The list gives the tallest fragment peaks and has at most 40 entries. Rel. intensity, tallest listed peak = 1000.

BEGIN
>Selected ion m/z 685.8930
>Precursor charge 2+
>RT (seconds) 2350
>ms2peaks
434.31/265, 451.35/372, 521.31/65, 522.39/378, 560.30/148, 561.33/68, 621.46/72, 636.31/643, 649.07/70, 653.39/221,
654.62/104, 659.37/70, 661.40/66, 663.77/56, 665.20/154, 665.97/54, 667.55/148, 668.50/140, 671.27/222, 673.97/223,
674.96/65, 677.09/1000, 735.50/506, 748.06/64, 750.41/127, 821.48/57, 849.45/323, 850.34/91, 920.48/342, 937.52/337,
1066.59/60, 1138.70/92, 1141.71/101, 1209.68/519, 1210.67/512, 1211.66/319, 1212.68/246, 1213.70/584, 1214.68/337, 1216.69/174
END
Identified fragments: 451.35 y1, 522.39 y2, 621.46 y3, 735.50 y4, 937.52 y6, 434.31 b1, 521.31 b2, 636.31 b3, 750.41 b4, 849.45 b5, 920.48 b6, 821.48 a5, 677.09 precursor-H2O 2+, 850.34 b5 M+1
Best candidate: [TMTpro]-ESDNVAK[TMTpro]
Est. probability: 99%
Modifications: a TMTpro tag on the N-terminus and a TMTpro tag on K7
Monoisotopic mass: 1369.7698 Da
Matched intensity: 49%
Bonds covered: 6 of 6
Stretches of unproven order: none

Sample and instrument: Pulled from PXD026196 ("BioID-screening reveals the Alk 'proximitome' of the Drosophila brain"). The sample was prepared from Drosophila melanogaster. Sample details: material: larval brain; extract: streptavidin pull-down of biotinylated proteins. The protease used was trypsin. Instrument = Orbitrap Fusion Lumos; fragmentation = CID. Fragment tolerance: 0.5 m/z.